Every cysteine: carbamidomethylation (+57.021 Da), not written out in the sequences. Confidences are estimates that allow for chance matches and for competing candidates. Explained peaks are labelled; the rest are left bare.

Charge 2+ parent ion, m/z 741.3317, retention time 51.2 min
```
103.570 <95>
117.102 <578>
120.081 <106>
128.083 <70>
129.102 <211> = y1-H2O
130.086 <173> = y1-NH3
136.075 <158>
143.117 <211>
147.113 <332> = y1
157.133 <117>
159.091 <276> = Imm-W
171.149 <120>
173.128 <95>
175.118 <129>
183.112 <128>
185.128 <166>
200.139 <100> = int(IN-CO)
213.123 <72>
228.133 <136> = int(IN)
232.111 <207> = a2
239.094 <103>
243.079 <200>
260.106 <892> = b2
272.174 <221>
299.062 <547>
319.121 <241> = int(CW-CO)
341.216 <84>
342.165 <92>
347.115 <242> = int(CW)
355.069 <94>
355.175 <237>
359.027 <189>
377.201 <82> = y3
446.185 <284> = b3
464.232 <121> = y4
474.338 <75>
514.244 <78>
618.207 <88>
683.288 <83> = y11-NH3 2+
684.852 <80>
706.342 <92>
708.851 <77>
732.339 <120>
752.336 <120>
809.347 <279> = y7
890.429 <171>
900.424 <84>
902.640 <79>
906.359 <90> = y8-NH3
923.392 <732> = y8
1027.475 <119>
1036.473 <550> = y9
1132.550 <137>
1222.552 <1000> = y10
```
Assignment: VCWINSEESTEK (prob. 99%)
Formula: C62H96N16O24S | Bond coverage: 7 of 11 | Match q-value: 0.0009 | Neutral mass: 1480.649 Da | Order not fixed by the main ion series: V1-C2, S6-E8, T10-E11

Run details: Source species: Marchantia polymorpha. The digesting enzyme was trypsin. The mass spectrometer used was Q Exactive Plus, with HCD as the fragmentation method.